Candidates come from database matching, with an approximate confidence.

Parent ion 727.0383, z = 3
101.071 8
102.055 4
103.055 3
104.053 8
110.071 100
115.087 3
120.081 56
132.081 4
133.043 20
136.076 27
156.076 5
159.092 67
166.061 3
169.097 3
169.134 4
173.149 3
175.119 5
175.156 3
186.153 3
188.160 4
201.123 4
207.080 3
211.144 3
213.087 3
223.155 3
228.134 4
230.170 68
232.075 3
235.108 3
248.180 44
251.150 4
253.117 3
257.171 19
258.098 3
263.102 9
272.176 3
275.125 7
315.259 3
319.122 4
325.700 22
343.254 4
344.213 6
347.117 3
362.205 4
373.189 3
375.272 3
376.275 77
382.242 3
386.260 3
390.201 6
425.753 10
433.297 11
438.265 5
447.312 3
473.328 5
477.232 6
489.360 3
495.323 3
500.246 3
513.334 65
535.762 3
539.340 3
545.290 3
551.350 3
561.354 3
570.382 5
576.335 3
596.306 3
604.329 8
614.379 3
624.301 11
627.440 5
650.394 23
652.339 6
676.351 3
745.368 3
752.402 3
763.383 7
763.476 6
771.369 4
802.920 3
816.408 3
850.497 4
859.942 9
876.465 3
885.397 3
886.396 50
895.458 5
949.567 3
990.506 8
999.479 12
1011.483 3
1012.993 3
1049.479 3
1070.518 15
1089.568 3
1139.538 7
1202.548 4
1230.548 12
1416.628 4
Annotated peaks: 110.071: Imm-H, 120.081: Imm-F, 133.043: Imm-C(cam), 159.092: Imm-W, 223.155: internal LH-28, 230.170: tag ion, 232.075: internal AC[+57.0215], 235.108: internal SF, 251.150: internal LH, 257.171: y(2)^2, 263.102: internal FD, 275.125: internal HH, 319.122: internal C[+57.0215]W-28, 325.700: y(3)^2, 347.117: internal C[+57.0215]W, 362.205: a(1), 376.275: y(1), 382.242: y(4)^2, 390.201: b(1), 477.232: b(2), 495.323: y(2)-18, 513.334: y(2), 596.306: a(3), 624.301: b(3), 650.394: y(3), 763.476: y(4), 771.369: b(4), 886.396: b(5), 895.458: y(12)^2, 999.479: b(6), 1070.518: b(7), 1202.548: a(8), 1230.548: b(8), 1416.628: b(9)
Interpretation: [+229.1629]-C[+57.0215]SFFDIAC[+57.0215]WLHHK[+229.1629] (99%)
Elemental formula: C95[13C]8H149N23[15N]2O23S2 | Monoisotopic mass: 2178.0909 Da | Error: +1.0 ppm | Intensity explained: 67% | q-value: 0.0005 | Organism: Oreochromis niloticus | Termini: one end was not made by the enzyme | Residues the ladder does not order: none

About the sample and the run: The sample analysed here came from Oreochromis niloticus niloticus. Sample conditions: fraction: 10. Enzyme used for proteolysis: trypsin. Spectra were recorded on Q Exactive using HCD fragmentation.